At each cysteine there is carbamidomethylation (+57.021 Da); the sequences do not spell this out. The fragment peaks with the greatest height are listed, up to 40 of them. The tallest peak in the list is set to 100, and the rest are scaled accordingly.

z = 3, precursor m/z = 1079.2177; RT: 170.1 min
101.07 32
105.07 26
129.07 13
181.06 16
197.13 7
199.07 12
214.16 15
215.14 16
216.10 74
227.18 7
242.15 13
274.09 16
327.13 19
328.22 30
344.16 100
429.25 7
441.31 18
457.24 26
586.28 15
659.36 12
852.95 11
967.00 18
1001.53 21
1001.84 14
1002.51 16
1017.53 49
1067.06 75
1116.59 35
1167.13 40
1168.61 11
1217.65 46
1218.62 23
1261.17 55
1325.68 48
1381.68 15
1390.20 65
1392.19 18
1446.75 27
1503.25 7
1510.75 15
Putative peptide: SQQIEESTTVVTTQSAEVGAAETTLTELRR (confidence 90%)
Modifications: none
Elemental formula: C133H227N39O54
Calculated mass: 3234.6216 Da
Backbone bonds with an ion: 12 of 29
From protein: Keratin, type I cytoskeletal 18 (KRT18, P05783)
Order taken from the database: S1-Q2, T13-V18, G19-R30
Assigned peaks:
101.07 → Q immonium
129.07 → internal GA
197.13 → internal TL-H2O
199.07 → b2-NH3
214.16 → internal QI-CO
215.14 → internal TL
216.10 → b2
242.15 → internal QI
327.13 → b3-NH3
344.16 → b3
429.25 → a4
457.24 → b4
586.28 → b5
659.36 → y12(2+)
967.00 → y18(2+)
1017.53 → y19(2+)
1067.06 → y20(2+)
1116.59 → y21(2+)
1167.13 → y22(2+)
1217.65 → y23(2+)
1261.17 → y24(2+)
1325.68 → y25(2+)
1381.68 → y26-NH3(2+)
1390.20 → y26(2+)
1446.75 → y27(2+)
1510.75 → y28(2+)

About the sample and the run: Sample source (organism): Homo sapiens. Recorded for this sample: method: Q Exactive, LC-MS/MS. Acquired with HCD fragmentation.